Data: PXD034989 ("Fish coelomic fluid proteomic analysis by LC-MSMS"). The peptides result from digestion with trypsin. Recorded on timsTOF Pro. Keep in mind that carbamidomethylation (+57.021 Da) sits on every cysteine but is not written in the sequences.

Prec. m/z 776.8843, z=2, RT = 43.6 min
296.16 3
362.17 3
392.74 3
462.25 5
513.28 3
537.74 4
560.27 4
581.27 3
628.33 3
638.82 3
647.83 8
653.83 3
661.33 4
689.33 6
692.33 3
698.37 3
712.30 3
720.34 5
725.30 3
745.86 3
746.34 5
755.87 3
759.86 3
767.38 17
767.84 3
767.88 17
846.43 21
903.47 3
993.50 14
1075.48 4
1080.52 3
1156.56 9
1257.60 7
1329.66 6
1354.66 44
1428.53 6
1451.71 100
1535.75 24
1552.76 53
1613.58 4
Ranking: {"TPPTYFGNNVSVEK": "99%"}
Modifications: none; Chemical formula: C70H105N17O23; Theoretical neutral mass: 1551.7569 Da; Precursor error: -1.9 ppm; Source protein: alpha-N-acetylgalactosaminide alpha-2,6-sialyltransferase (st6galnac, A0A1S3SUX9); Location: 339-352; Measured neutral mass: 1551.754 Da; Residues whose order the peaks leave open: G7-V10, S11-K14
Peaks accounted for: 462.25 y4, 846.43 y8, 993.50 y9, 1156.56 y10, 1257.60 y11, 1354.66 y12, 1451.71 y13, 296.16 b3, 560.27 b5, 689.33 b6-H2O, 746.34 b7-H2O, 767.88 p-H2O 2+, 1552.76 p, 362.17 PTY internal